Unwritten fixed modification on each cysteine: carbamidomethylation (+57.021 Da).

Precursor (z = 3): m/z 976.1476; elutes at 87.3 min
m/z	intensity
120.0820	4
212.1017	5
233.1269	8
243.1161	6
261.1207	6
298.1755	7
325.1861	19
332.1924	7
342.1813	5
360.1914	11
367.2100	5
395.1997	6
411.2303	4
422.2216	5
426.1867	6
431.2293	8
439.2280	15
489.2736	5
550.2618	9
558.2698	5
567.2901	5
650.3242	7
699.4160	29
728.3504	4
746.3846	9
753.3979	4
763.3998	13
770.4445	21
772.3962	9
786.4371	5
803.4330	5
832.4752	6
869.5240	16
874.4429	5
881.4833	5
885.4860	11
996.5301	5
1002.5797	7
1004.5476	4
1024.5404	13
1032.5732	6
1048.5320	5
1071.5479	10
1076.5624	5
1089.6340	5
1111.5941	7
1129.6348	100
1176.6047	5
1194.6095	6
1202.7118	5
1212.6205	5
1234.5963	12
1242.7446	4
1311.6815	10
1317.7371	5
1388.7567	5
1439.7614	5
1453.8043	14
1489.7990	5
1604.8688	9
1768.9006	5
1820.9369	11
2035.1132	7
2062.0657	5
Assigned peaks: 832.4752: y7, 1002.5797: y9, 1089.6340: y10, 1202.7118: y11, 1317.7371: y12, 1388.7567: y13, 1489.7990: y14, 1604.8688: y15, 1048.5320: y20++, 120.0820: immonium F
Ranking:
  GILEDM[Oxidation]GVTDAFGDTADLSGLTEEVKVK [highly likely]
Chemical formula: C125H204N30O48S | Theoretical neutral mass: 2925.4165 Da | Explained intensity: 10% | Backbone bonds with an ion: 9 of 27 | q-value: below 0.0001 | Precursor neutral mass: 2925.421 Da | Stretches of unproven order: G1-V8, T9-G13, G20-L21, T22-K28

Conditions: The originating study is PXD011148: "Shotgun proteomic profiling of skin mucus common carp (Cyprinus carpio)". Biological source: Cyprinus carpio. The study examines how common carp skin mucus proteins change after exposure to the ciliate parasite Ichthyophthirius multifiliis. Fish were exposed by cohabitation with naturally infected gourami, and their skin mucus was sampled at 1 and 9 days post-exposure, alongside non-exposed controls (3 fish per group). Mucus solubilized in urea/thiourea/CHAPS lysis buffer, sonicated; 1D SDS-PAGE, silver staining, in-gel trypsin digestion; nano-LC on a 25 cm PepMap C18 column, TripleTOF 5600+ with IDA library runs and SWATH quantification. Experimental condition: material: skin mucus; treatment: Ichthyophthirius multifiliis exposure by cohabitation; time: 1 day post-exposure; group: exposed 1 day. Protein cleavage by trypsin. Source instrument: TripleTOF 5600.